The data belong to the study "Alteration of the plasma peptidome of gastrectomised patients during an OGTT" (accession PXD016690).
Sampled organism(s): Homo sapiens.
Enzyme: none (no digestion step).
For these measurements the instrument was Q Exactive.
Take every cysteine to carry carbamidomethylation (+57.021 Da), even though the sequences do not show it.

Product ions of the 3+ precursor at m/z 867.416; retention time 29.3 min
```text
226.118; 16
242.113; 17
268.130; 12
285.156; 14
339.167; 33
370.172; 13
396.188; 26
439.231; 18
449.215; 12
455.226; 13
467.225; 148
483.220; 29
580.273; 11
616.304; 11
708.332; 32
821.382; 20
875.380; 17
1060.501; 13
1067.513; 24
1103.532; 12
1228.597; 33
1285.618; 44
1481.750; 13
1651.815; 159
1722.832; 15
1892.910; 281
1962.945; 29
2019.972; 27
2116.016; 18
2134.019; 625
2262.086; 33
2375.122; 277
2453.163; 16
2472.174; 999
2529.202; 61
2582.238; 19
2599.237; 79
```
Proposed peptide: QPSPGSTLSSSRSVELNGFM(ox)AFRE (prob. 0.60) or something unlisted (prob. 0.40)
Ions assigned: 2472.174 y23 | 2134.019 y19 | 2375.122 y22 | 467.225 b5 | 339.167 internal PSPG | 708.332 y12(2+) | 1067.513 y19(2+) | 821.382 y14-NH3(2+) | 2116.016 y19-H2O | 439.231 a5 | 242.113 internal SPG | 226.118 b2 | 2453.163 b23 | 285.156 a3 | 449.215 b5-H2O